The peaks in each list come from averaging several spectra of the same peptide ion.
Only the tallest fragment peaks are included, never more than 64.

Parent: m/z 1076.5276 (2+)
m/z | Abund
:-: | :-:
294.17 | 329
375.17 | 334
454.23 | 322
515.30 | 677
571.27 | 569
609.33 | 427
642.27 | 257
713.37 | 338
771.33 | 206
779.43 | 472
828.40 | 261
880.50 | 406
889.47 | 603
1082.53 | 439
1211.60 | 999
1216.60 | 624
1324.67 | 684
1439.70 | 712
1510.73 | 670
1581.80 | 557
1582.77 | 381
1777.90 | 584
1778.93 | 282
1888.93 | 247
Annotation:
| m/z | ion |
|---|---|
| 294.17 | y(2) |
| 375.17 | b(4) |
| 454.23 | b(5)-18 |
| 571.27 | b(6) |
| 609.33 | y(5) |
| 642.27 | b(7) |
| 713.37 | b(8) |
| 779.43 | y(7) |
| 828.40 | b(9) |
| 880.50 | y(8) |
| 889.47 | y(17)^2+ |
| 1082.53 | y(10) |
| 1211.60 | y(11) |
| 1324.67 | y(12) |
| 1439.70 | y(13) |
| 1510.73 | y(14) |
| 1581.80 | y(15) |
| 1582.77 | y(15) M+1 |
| 1777.90 | y(17) |
| 1778.93 | y(17) M+1 |
Proposed sequence: TSADPVAADLEMATGLSDIFK (confident)
Chemical formula: C93H150N22O34S | Bonds covered: 11 of 20 | Source protein: Coiled-coil domain-containing protein 127 (Ccdc127, Q6PEB9) | Protein positions: 194-214 | Taxon: Rattus norvegicus

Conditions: This one is from Rattus norvegicus. The peptide ions were fragmented by CID. MS2 resolution: low (0.5 m/z tolerance).